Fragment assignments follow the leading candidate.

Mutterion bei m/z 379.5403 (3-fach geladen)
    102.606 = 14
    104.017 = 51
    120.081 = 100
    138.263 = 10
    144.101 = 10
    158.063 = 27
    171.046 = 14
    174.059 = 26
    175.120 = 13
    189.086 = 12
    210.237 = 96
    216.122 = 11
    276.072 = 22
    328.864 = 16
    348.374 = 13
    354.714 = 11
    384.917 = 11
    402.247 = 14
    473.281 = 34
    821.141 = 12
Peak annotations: 175.120 (y1) | 402.247 (y3) | 473.281 (y4) | 189.086 (b2) | 120.081 (imm. F)
Suggested sequence: TSLSQFANIR
Confidence: highly likely
Modified residues: none; Chemical formula: C49H81N15O16; Precursor error: +0.4 ppm; Cleavages seen: 4 of 9; Source protein: DNA gyrase subunit A (gyrA, P05653); Position in protein: 625-634

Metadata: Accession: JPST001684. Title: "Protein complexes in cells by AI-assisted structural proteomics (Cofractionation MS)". The sample under study is from Bacillus subtilis subsp. subtilis str. 168. Experimental condition: strain: 168. Cleavage enzyme: trypsin. Source instrument: Q Exactive.